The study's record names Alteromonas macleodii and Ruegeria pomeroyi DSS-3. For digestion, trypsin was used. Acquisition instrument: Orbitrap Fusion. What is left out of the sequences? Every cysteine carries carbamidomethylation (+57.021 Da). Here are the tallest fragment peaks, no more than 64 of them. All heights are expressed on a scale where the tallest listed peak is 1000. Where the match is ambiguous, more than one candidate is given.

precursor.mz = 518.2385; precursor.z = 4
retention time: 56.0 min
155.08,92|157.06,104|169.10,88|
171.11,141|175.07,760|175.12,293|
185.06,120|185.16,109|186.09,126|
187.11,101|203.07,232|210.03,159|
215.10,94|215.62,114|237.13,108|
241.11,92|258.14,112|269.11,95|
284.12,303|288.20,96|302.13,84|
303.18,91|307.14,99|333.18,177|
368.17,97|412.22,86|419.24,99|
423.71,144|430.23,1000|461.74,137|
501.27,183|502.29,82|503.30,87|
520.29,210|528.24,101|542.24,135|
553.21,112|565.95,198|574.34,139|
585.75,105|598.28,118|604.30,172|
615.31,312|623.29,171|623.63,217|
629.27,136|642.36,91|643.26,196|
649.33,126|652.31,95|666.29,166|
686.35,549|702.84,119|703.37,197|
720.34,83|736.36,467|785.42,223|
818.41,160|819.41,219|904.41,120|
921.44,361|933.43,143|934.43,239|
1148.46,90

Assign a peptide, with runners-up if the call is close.
DSGDYKDHVMHVANAPGEK
Match probability: 99%
Competing matches: none in contention

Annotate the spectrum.
333.18	y3
430.23	y4
215.62	y4²⁺
501.27	y5
615.31	y6
686.35	y7
461.74	y9²⁺
702.84	y13²⁺
565.95	y15³⁺
934.43	y17²⁺
623.29	y17³⁺
652.31	y18³⁺
203.07	b2
1148.46	b10
643.26	b11²⁺
258.14	y2-H2O
412.22	y4-H2O
598.28	y6-NH3
185.06	b2-H2O
175.07	a2
155.08	internal PG
169.10	internal AP
171.11	internal VA
186.09	internal AN
237.13	internal HV
241.11	internal MH-CO
269.11	internal MH
284.12	internal PGE
368.17	internal HVM
623.63	y17³⁺+i

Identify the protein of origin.
Branched-chain amino acid ABC transporter, periplasmic substrate-binding protein (SPO1939, Q5LS31, Ruegeria pomeroyi), residues 324 to 342.

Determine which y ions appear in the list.
y3, y4, y5, y6, y7, y9, y13, y15, y17 and y18.

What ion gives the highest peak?
Peak at m/z 430.23, assigned y4: the last 4 residues (PGEK), charge 1+.